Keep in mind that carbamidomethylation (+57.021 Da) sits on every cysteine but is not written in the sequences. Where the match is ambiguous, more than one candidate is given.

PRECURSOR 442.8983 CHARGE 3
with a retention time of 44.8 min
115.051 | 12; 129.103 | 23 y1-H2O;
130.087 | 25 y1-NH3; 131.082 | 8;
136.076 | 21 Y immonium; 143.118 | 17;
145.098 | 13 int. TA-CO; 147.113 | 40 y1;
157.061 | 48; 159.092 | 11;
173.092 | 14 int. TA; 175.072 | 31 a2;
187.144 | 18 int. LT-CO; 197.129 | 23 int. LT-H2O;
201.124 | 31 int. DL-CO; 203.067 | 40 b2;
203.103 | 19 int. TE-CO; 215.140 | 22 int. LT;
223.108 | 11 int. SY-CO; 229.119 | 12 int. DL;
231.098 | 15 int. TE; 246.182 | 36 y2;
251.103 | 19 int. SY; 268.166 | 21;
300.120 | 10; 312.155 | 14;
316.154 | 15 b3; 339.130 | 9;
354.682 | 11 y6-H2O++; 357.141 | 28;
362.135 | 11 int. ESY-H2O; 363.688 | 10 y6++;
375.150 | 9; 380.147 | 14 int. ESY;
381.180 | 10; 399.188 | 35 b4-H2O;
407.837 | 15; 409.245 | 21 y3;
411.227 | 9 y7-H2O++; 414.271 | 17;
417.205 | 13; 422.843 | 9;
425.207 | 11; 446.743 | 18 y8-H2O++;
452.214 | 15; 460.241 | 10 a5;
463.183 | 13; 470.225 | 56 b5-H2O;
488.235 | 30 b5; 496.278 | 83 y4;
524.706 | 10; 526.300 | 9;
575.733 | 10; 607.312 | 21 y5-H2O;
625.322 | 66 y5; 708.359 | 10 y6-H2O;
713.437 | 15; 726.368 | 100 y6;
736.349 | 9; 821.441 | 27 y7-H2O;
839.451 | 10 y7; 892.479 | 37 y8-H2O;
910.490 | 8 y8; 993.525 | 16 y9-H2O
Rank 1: SDLTALTESYVK (secure)
Modifications: none
Theoretical neutral mass: 1325.6715 Da
Precursor error: +1.2 ppm
Matched intensity: 75%
Organism: Homo sapiens
Precursor neutral mass: 1325.673 Da

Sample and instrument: The origin of the sample is Homo sapiens. The digestion used trypsin. The peptide ions were fragmented by HCD.